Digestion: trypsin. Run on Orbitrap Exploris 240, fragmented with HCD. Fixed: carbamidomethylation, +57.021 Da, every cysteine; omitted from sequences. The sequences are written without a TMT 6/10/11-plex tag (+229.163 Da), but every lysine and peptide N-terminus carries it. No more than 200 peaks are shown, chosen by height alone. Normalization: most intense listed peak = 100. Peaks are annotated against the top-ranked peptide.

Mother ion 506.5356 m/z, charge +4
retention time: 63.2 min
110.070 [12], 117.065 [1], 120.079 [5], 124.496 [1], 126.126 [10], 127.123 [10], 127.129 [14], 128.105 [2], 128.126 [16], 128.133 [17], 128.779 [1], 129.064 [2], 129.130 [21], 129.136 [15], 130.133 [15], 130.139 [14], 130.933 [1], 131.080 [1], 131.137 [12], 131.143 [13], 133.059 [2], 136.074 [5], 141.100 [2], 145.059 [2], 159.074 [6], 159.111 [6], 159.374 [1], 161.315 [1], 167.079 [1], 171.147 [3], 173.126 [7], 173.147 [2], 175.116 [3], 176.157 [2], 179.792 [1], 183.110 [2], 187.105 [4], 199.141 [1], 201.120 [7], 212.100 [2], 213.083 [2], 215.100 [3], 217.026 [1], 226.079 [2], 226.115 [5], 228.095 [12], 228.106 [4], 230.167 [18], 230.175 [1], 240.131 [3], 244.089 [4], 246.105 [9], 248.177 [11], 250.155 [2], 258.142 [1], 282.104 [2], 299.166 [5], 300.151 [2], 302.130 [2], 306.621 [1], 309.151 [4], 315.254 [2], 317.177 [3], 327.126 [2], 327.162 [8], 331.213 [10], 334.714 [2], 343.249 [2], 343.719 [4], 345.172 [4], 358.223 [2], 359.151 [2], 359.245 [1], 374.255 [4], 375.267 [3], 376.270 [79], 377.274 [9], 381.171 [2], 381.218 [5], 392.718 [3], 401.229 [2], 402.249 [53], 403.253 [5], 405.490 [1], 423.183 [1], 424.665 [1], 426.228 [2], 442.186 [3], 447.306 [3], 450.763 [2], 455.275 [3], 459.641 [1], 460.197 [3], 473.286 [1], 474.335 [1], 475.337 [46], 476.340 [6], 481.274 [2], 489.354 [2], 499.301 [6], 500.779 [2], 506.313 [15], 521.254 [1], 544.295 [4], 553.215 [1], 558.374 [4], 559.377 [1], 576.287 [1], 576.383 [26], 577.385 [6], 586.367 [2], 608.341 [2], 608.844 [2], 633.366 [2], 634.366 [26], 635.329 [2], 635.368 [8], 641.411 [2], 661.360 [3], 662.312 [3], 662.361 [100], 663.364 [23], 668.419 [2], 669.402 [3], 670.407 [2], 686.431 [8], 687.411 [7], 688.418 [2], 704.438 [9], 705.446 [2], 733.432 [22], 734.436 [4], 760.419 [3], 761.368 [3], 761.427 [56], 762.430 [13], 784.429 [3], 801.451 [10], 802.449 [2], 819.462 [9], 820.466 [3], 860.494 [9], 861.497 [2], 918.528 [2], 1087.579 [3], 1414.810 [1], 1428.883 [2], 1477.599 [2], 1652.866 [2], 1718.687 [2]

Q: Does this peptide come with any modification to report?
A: No, none to report.

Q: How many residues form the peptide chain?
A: Residues: 15.

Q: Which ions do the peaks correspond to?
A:
376.270 y1 +K
475.337 y2 +V
576.383 y3 +T
704.438 y4 +Q
819.462 y5 +D
918.528 y6 +V
331.213 b1 +T
402.249 b2 +A
499.301 b3 +P
662.361 b4 +Y
761.427 b5 +V
860.494 b6 +V
359.245 y1-NH3
558.374 y3-H2O
686.431 y4-H2O
687.411 y4-NH3
343.719 y4-H2O++
801.451 y5-H2O
401.229 y5-H2O++
450.763 y6-H2O++
1087.579 b9-H2O
374.255 a2
634.366 a4
733.432 a5
117.065 internal-GS-CO
131.080 internal-TG-CO
145.059 internal-GS
159.074 internal-TG
159.111 internal-SV-CO
171.147 internal-VV-CO
173.126 internal-VT-CO
183.110 internal-VT-H2O
187.105 internal-SV
199.141 internal-VV
201.120 internal-VT
215.100 internal-VD
228.095 internal-TGS-H2O
240.131 internal-VTG-H2O
244.089 internal-DQ
246.105 internal-TGS
258.142 internal-VTG
302.130 internal-SVD
345.172 internal-VTGS
359.151 internal-GSVD
136.074 imm(Y)
230.167 intact tag
126.126 reporter ion
127.123 reporter ion
127.129 reporter ion
128.126 reporter ion
128.133 reporter ion
129.130 reporter ion
129.136 reporter ion
130.133 reporter ion
130.139 reporter ion
131.137 reporter ion
131.143 reporter ion
377.274 y1 isotope
403.253 b2 isotope
476.340 y2 isotope
559.377 y3-H2O isotope
577.385 y3 isotope
635.368 a4 isotope
663.364 b4 isotope
688.418 y4-NH3 isotope
705.446 y4 isotope
734.436 a5 isotope
762.430 b5 isotope
802.449 y5-H2O isotope
820.466 y5 isotope
861.497 b6 isotope

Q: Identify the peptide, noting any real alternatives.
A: TAPYVVTGSVDQTVK (prob. 0.99)

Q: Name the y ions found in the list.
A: y1, y2, y3, y4, y5 and y6.

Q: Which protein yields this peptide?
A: Platelet-activating factor acetylhydrolase IB subunit beta (Pafah1b1, P63005), residues 391 to 405.

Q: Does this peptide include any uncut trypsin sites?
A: Missed sites: 0.